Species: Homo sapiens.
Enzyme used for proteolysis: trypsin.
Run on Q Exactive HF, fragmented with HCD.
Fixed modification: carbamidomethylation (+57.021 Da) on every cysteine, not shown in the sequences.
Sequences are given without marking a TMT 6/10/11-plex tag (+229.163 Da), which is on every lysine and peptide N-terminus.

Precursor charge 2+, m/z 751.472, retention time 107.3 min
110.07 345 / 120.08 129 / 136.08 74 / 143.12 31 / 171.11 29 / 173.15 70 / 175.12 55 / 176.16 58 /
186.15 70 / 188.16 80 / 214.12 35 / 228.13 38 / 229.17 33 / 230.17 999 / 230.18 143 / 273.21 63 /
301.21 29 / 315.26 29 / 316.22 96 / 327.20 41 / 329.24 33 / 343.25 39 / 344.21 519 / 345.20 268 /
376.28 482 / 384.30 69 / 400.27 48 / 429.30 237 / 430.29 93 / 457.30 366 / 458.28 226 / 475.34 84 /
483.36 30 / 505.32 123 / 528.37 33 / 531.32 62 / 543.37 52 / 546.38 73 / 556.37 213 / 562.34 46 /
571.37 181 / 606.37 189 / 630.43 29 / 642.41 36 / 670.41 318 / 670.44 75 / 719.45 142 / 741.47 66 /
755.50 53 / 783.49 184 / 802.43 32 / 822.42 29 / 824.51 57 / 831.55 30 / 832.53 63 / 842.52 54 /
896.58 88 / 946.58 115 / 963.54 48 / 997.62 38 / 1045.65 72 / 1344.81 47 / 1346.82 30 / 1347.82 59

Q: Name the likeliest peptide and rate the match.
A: NIVNLLTEK
Probability: 99%
Close rivals: none

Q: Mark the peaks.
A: 214.12 [int VN] | 228.13 [int NL] | 230.17 [tag ion] | 316.22 [a1] | 327.20 [int IVN] | 344.21 [b1] | 376.28 [y1] | 429.30 [a2] | 457.30 [b2] | 505.32 [y2] | 528.37 [a3] | 556.37 [b3] | 606.37 [y3] | 642.41 [a4] | 670.41 [b4] | 719.45 [y4] | 755.50 [a5] | 783.49 [b5] | 832.53 [y5] | 896.58 [b6] | 946.58 [y6] | 997.62 [b7] | 1045.65 [y7]
Likely interfering peptide: DLIVATIAVK/2 at m/z 750.99, with 458.28 [b2] | 475.34 [y2] | 546.38 [y3] | 571.37 [b3] | 670.44 [b4] | 741.47 [b5] | 831.55 [y6] | 842.52 [b6]